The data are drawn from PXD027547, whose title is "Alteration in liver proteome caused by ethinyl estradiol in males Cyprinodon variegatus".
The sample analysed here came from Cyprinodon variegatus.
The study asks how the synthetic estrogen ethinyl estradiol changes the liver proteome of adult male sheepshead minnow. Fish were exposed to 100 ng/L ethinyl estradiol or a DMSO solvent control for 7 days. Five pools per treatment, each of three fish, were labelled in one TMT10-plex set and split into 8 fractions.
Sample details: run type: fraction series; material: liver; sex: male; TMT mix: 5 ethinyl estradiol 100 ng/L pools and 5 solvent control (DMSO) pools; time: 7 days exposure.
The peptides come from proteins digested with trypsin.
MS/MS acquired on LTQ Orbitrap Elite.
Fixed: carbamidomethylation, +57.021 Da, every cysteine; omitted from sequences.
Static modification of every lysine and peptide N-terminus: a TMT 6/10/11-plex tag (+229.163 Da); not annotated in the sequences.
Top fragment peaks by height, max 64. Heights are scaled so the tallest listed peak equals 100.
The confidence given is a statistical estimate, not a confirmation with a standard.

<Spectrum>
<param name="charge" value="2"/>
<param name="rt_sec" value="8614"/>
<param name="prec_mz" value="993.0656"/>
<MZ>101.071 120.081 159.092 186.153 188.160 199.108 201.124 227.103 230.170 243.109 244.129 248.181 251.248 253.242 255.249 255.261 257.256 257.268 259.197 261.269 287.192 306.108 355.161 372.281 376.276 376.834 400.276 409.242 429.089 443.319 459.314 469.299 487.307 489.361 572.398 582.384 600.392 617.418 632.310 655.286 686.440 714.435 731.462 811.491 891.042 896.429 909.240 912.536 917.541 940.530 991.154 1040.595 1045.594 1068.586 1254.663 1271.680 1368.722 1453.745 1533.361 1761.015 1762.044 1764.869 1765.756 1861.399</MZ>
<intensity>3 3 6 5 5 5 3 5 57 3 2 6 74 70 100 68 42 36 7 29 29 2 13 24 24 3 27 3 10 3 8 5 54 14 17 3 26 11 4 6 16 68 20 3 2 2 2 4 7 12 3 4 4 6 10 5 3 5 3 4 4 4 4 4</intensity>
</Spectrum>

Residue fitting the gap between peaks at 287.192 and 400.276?
A residue mass of 113.084, that of leucine or isoleucine (L/I), matches the observed gap of 113.084.

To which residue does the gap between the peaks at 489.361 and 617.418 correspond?
Gap: 128.057 | Match: glutamine (Q) | Residue mass: 128.059

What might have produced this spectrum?
1) GISLNPEQWNQLK	0.99

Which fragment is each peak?
101.071 immonium Q, 159.092 immonium W, 230.170 cleaved tag, 259.197 a1+, 287.192 b1+, 355.161 int PEQ, 372.281 a2+, 376.276 y1+, 400.276 b2+, 459.314 a3+, 469.299 b3-H2O+, 487.307 b3+, 489.361 y2+, 572.398 a4+, 582.384 b4-H2O+, 600.392 b4+, 617.418 y3+, 655.286 int PEQWN, 686.440 a5+, 714.435 b5+, 731.462 y4+, 811.491 b6+, 912.536 a7+, 917.541 y5+, 940.530 b7+, 1040.595 a8+, 1045.594 y6+, 1068.586 b8+, 1254.663 b9+, 1368.722 b10+